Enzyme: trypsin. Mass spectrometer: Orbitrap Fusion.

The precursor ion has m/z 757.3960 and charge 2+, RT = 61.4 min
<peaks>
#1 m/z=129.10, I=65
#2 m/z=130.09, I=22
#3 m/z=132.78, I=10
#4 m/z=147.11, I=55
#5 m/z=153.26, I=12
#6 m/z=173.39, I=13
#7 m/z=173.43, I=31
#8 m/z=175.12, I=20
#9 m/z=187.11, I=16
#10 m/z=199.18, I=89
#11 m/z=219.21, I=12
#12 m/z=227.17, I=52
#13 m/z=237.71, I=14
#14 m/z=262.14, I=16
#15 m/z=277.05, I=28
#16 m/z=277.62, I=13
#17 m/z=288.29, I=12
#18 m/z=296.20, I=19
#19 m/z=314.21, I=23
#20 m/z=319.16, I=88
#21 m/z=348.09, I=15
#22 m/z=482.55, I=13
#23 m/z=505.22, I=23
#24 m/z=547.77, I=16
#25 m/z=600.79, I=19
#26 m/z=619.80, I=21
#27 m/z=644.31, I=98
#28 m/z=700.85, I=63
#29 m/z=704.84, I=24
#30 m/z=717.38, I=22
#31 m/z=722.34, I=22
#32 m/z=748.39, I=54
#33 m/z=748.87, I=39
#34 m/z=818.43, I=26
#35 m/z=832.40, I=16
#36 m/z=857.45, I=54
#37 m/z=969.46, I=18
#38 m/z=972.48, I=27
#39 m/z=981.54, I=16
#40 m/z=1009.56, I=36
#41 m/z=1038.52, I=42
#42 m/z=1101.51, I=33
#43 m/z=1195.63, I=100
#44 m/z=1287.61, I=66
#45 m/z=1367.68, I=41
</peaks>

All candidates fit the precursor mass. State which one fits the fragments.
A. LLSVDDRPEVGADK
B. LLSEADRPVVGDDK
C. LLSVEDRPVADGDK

The answer is C, LLSVEDRPVADGDK. b and y ions with a match: 10 for A, 10 for B and 16 for C.

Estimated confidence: confident, 99%
Assignments: 1195.63 b11+, 644.31 y12++, 199.18 a2+, 319.16 y3+, 1287.61 y12+, 129.10 y1-H2O+, 700.85 y13++, 147.11 y1+, 857.45 y8+, 748.39 prec-H2O++, 227.17 b2+, 1367.68 b13+, 1009.56 b9+, 1101.51 y10+, 972.48 y9+, 314.21 b3+, 505.22 y5+, 130.09 y1-NH3+, 296.20 b3-H2O+, 600.79 y11++, 187.11 SV internal, 262.14 y2+